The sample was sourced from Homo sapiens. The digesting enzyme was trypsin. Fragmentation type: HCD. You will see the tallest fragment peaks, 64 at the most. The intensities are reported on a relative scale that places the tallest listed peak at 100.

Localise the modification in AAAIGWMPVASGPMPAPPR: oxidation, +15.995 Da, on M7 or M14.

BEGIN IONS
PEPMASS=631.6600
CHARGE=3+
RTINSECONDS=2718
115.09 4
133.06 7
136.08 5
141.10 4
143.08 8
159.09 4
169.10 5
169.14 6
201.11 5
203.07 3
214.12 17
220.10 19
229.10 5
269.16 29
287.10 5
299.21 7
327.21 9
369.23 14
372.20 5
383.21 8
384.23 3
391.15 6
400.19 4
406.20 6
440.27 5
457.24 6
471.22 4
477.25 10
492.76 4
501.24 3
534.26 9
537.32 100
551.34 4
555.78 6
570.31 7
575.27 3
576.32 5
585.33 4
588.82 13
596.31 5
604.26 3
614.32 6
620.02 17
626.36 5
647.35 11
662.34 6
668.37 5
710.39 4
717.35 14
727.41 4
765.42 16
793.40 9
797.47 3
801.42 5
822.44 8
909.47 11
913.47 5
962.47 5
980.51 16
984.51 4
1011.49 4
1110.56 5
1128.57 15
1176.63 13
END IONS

Modified at M7: AAAIGWM[Oxidation]PVASGPMPAPPR. On the basis of y7 at 765.42, y10 at 980.51 and b12 at 1128.57, the site that fits is M7, not M14.

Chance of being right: 0.99
Fragment annotation: 537.32 = y5, 269.16 = y5++, 214.12 = b3, 765.42 = y7, 980.51 = y10, 1128.57 = b12, 369.23 = y3, 717.35 = b7, 588.82 = y12++, 1176.63 = y12, 909.47 = y9, 327.21 = b4, 383.21 = y7++, 822.44 = y8, 143.08 = b2, 570.31 = b6, 299.21 = a4, 662.34 = y13++, 391.15 = int(GWM[Oxidation]), 229.10 = int(PM), 169.10 = int(PA), 913.47 = b9, 440.27 = y4, 668.37 = y6, 1110.56 = b12-H2O, 201.11 = int(PM-CO), 115.09 = a2, 159.09 = immonium W, 984.51 = b10, 141.10 = int(PA-CO), 384.23 = b5